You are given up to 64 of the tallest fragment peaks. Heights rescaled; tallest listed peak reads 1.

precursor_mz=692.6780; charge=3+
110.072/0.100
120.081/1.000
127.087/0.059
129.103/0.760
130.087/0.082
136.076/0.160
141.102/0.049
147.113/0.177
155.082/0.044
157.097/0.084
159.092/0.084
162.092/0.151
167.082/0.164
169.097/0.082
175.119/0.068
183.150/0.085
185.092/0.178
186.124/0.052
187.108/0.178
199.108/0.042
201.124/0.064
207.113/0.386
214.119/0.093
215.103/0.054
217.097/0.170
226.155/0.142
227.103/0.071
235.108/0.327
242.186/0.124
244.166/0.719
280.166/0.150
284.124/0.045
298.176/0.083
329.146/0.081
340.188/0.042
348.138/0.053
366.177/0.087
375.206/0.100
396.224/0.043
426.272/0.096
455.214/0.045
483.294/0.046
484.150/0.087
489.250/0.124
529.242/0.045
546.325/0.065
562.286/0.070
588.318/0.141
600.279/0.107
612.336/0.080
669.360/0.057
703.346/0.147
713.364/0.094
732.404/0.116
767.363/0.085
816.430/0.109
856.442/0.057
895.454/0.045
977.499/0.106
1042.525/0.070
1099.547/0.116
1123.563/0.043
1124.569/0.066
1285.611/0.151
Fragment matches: imm(F) (120.081); int. GP-CO (127.087); y1-H2O (129.103); y1-NH3 (130.087); y1 (147.113); int. GP (155.082); int. PS-CO (157.097); int. PS-H2O (167.082); int. PS (185.092); int. KG (186.124); int. DV-CO (187.108); int. PE-CO (199.108); int. SL (201.124); a2 (207.113); int. VN (214.119); int. DV (215.103); b2-H2O (217.097); y2-H2O (226.155); int. PE (227.103); b2 (235.108); int. LK (242.186); y2 (244.166); int. PSL-H2O (280.166); int. EGP (284.124); int. PSL (298.176); int. DVN (329.146); int. PEL (340.188); b3-H2O (348.138); y3 (375.206); int. PSLK (426.272); int. PELD (455.214); int. PSLKG (483.294); y4 (489.250); y5 (588.318); int. PSLKGE (612.336); y6 (703.346); y7 (816.430); y9 (1042.525); y10 (1099.547); y12 (1285.611)
Best candidate: FSMPSLKGEGPELDVNMPK [confident, 99%]
Modified residues: none | Calculated mass: 2075.0067 Da | Mass error: +2.6 ppm | Matched intensity: 77% | Backbone bonds with an ion: 11 of 18 | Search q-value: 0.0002

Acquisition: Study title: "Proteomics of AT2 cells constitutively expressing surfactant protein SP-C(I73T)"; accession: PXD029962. Taxonomy: Mus musculus. Conditions of this sample: strain: C57BL/6J; material: isolated lung alveolar type 2 cells; genotype: Sftpc I73T knock-in with Emc3 deletion in AT2 cells (I73T/CreERT;Emc3 flox/flox). Peptides were produced with trypsin as the protease. MS/MS on Q Exactive HF, fragmentation by HCD.